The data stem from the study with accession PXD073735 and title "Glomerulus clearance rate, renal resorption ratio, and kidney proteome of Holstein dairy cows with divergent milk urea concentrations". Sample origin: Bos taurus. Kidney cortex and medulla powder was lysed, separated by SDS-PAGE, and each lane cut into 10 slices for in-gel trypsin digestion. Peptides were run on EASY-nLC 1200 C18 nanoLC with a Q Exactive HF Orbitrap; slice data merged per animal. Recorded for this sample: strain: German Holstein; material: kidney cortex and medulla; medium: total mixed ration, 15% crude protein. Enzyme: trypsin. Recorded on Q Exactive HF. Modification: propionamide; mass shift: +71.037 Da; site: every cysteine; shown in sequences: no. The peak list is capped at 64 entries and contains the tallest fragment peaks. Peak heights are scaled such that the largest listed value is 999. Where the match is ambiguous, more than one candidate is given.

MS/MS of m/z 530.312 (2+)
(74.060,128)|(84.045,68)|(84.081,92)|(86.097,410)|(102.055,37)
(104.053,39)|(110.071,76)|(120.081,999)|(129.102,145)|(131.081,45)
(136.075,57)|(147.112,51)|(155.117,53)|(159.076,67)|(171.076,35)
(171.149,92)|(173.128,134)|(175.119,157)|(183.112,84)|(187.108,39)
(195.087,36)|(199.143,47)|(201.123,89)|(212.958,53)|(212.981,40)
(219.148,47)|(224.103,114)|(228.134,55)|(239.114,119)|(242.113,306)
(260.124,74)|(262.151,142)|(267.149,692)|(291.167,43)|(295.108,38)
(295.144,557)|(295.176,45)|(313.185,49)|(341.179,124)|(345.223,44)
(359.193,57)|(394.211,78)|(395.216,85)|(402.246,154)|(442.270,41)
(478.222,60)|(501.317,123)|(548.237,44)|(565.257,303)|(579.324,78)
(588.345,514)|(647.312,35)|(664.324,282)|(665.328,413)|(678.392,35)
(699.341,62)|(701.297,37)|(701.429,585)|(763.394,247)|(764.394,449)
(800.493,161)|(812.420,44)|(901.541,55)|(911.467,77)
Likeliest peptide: ASTVLSVGGIR
Probability: 0.99
Close rivals: none
Modifications: none | Formula: C45H82N14O15 | Theoretical neutral mass: 1058.6084 Da | Matched intensity: 32% | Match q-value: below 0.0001 | Precursor neutral mass: 1058.609 Da
Matched peaks: 74.060 = T immonium, 86.097 = L/I immonium, 131.081 = a2, 159.076 = b2, 175.119 = y1, 228.134 = int(GGI), 242.113 = b3-H2O, 260.124 = b3, 341.179 = b4-H2O, 345.223 = y3, 359.193 = b4, 402.246 = y4, 442.270 = y9-H2O++, 501.317 = y5, 588.345 = y6, 701.429 = y7, 800.493 = y8, 901.541 = y9
Another precursor seems to contribute: FFVVSSESR, 2+, precursor 529.27. Ions: 262.151 = y2, 295.144 = b2, 394.211 = b3, 478.222 = y4, 565.257 = y5, 664.324 = y6, 763.394 = y7